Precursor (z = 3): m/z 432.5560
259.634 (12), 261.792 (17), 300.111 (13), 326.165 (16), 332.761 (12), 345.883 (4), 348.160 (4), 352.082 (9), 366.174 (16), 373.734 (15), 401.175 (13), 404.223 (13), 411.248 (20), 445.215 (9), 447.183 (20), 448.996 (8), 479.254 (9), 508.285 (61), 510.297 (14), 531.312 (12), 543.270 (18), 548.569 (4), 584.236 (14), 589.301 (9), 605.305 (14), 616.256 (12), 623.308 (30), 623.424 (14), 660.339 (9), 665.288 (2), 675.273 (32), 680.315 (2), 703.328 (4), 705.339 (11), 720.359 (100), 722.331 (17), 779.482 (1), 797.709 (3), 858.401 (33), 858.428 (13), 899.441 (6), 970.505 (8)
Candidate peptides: {"PLDIHPDSFVR": "firm"}
Modified residues: none | Molecular formula: C59H90N16O17 | Monoisotopic mass: 1294.6670 Da | Precursor error: -16.0 ppm | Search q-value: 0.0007 | Precursor neutral mass: 1294.646 Da | Specificity: one end was not made by the enzyme | Stretches of unproven order: P1-L2, I4-H5, S8-R11
Peak assignments:
326.165  b3
366.174  int(DIH)
404.223  y3-NH3
447.183  int(PDSF)
479.254  int(LDIH)
508.285  y4
543.270  y9²⁺
605.305  y5-H2O
623.308  y5
703.328  y6-NH3
720.359  y6
970.505  y8

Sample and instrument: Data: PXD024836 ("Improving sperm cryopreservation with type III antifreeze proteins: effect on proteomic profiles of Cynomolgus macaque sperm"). Sample details: organism: Macaca fascicularis; material: sperm. The digest was prepared with trypsin. Instrument of acquisition: timsTOF Pro.